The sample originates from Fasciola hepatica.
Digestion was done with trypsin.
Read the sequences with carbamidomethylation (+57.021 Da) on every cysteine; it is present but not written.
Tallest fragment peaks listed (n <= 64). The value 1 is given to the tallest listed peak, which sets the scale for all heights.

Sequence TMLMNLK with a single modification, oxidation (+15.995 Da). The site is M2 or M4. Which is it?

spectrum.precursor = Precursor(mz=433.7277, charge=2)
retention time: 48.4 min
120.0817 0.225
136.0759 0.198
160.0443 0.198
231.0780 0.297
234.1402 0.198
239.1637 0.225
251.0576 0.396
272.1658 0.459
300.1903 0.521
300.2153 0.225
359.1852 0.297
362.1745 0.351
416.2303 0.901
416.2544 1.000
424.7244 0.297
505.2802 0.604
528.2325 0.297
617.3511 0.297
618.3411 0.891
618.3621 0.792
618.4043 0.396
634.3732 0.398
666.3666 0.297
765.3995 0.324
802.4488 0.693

Answer: M2 (TM[Oxidation]LMNLK). b3 at 362.1745, y4 at 505.2802 and y5 at 618.3621 will fit M2 but will not fit M4.

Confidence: 98%
Annotation:
- 231.08: b2-H2O
- 362.17: b3
- 424.72: prec-H2O++
- 505.28: y4
- 618.36: y5
- 765.40: y6